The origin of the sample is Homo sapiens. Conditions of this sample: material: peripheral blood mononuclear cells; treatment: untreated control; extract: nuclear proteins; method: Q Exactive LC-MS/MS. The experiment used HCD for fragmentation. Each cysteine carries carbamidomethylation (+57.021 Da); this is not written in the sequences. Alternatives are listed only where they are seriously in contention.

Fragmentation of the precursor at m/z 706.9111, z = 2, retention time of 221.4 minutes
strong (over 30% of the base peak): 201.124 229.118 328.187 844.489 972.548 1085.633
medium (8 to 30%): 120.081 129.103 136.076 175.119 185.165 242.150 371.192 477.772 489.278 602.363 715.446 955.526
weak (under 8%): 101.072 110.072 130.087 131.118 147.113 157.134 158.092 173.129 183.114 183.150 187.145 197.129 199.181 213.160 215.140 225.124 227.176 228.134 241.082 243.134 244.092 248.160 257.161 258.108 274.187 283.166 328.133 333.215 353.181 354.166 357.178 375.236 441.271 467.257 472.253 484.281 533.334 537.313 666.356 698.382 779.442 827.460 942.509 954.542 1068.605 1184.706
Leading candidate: DLVIQELINTVR - 0.99
Modifications: none; Elemental formula: C62H109N17O20; Calculated mass: 1411.8035 Da; Source protein: Dynamin-2 (DNM2, P50570); Location: 429-440; Protein's organism: Homo sapiens; Observed mass: 1411.808 Da
Marked peaks: immonium Q at 101.072, y1-NH3 at 158.092, y1 at 175.119, LV-CO internal at 185.165, LI-CO internal at 199.181, a2 at 201.124, LV internal at 213.160, EL-CO internal at 215.140, EL-H2O internal at 225.124, LI internal at 227.176, IN internal at 228.134, b2 at 229.118, IQ internal at 242.150, EL internal at 243.134, y2-NH3 at 257.161, QE internal at 258.108, y2 at 274.187, b3 at 328.187, IQE-H2O internal at 353.181, IQE internal at 371.192, y3 at 375.236, b4 at 441.271, y4-NH3 at 472.253, y8-H2O 2+ at 477.772, y4 at 489.278, y5 at 602.363, y6 at 715.446, y7-NH3 at 827.460, y7 at 844.489, y8-H2O at 954.542, y8-NH3 at 955.526, y8 at 972.548, y9-NH3 at 1068.605, y9 at 1085.633, y10 at 1184.706